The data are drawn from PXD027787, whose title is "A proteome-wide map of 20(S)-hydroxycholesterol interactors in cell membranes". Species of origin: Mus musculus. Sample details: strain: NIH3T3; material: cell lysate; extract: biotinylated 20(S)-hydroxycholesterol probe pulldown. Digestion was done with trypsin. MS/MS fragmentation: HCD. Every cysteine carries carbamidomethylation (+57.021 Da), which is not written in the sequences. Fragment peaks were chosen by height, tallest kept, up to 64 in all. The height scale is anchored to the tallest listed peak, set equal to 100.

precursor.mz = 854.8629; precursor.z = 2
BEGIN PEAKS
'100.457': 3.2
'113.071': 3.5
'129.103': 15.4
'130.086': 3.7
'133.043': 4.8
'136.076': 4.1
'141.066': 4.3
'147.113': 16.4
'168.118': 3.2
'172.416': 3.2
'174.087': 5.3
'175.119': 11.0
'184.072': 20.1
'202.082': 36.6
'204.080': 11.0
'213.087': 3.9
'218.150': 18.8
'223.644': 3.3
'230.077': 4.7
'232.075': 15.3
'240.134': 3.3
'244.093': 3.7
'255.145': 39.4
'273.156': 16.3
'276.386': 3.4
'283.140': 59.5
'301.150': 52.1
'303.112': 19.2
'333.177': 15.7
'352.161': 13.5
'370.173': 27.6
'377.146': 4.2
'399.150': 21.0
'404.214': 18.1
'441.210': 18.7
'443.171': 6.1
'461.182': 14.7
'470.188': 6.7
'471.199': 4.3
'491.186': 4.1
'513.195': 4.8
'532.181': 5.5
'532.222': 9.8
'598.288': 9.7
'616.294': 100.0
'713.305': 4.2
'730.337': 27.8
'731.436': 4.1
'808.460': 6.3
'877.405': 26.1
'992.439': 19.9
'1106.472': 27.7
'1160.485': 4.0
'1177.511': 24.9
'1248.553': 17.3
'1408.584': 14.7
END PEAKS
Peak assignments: {"y1": 147.113, "y2": 218.150, "y3": 333.177, "y4": 404.214, "y6": 616.294, "y7": 730.337, "y8": 877.405, "y9": 992.439, "y10": 1106.472, "y11": 1177.511, "y12": 1248.553, "y13": 1408.584, "b2": 202.082, "b3": 301.150, "b4": 461.182, "b5": 532.222, "y1-H2O": 129.103, "y1-NH3": 130.086, "y6-H2O": 598.288, "y7-NH3": 713.305, "y11-NH3": 1160.485, "b2-H2O": 184.072, "b3-H2O": 283.140, "b4-H2O": 443.171, "a2": 174.087, "a3": 273.156, "CA-CO internal": 204.080, "PD internal": 213.087, "ND internal": 230.077, "CA internal": 232.075, "CAA internal": 303.112, "NDF internal": 377.146, "PDAD internal": 399.150, "PDADA internal": 470.188, "NDFN internal": 491.186, "imm. C(cam)": 133.043}
Interpretation: (carb)-GTVCAANDFNPDADAK
Confidence: highly likely, 85%
Competing matches: something else (less likely, 15%)
Modified residues: carbamylation on the N-terminus
Elemental formula: C69H105N21O28S
Backbone bonds with an ion: 13 of 15
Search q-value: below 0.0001
Precursor neutral mass: 1707.711 Da
Order not fixed by the main ion series: G1-T2, P11-D12